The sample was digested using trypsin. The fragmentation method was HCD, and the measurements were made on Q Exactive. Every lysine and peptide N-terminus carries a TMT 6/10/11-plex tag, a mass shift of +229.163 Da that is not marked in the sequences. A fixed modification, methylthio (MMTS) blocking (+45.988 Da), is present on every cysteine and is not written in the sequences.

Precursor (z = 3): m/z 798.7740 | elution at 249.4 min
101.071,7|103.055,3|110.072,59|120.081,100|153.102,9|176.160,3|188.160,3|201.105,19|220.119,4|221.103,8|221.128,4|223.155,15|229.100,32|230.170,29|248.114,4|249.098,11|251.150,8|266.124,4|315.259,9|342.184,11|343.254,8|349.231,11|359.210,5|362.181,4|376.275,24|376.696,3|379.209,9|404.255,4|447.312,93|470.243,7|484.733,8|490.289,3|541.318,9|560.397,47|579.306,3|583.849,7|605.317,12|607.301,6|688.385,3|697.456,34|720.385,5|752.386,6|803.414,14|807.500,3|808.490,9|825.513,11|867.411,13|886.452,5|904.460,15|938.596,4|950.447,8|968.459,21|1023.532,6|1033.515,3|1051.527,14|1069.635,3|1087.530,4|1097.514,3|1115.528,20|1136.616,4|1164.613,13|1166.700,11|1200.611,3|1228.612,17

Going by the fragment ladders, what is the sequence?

The precursor ion at m/z 798.7740 carries charge 3+, so its neutral mass is 2393.300 Da.

Reading from the C-terminal end, the y series starts at water plus a proton (19.018):
y1 376.275: +357.257 = K(+229.16)
y2 447.312: +71.037 = A
y3 560.397: +113.085 = L/I
y4 697.456: +137.059 = H
y5 825.513: +128.057 = Q
y6 938.596: +113.083 = L/I
y7 1069.635: +131.039 = M
y8 1166.700: +97.065 = P
Delta (MH+ - last y): 1227.61 = a stretch that the mass alone does not identify

b ions read from the N-terminal end; the starting point is a proton (1.007):
b1 343.254: +342.247 = L/I with the terminal +229.16
b2 490.289: +147.035 = M(+15.99)
b3 605.317: +115.028 = D
b4 752.386: +147.069 = F
b5 867.411: +115.025 = D
b6 968.459: +101.048 = T
b7 1115.528: +147.069 = F
b8 1228.612: +113.084 = L/I

The peptide matched here is LM(ox)DFDTFLPMLQHIAK; its mass is calculated as 2393.289 Da. The ladders do not distinguish L from I.

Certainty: confident
Fragment ions:
101.071 → Q immonium
110.072 → H immonium
120.081 → F immonium
201.105 → int. PM-CO
223.155 → int. HI-CO
229.100 → int. PM
230.170 → whole tag
251.150 → int. HI
266.124 → int. QH
315.259 → a1
342.184 → int. LPM
343.254 → b1
349.231 → y4++
376.275 → y1
379.209 → int. LQH
447.312 → y2
470.243 → int. PMLQ
490.289 → b2
541.318 → b3-CH4SO
560.397 → y3
583.849 → y8++
605.317 → b3
607.301 → int. PMLQH
688.385 → b4-CH4SO
697.456 → y4
720.385 → int. PMLQHI
752.386 → b4
803.414 → b5-CH4SO
808.490 → y5-NH3
825.513 → y5
867.411 → b5
904.460 → b6-CH4SO
938.596 → y6
950.447 → b6-H2O
968.459 → b6
1051.527 → b7-CH4SO
1069.635 → y7
1087.530 → a7
1097.514 → b7-H2O
1115.528 → b7
1164.613 → b8-CH4SO
1166.700 → y8
1200.611 → a8
1228.612 → b8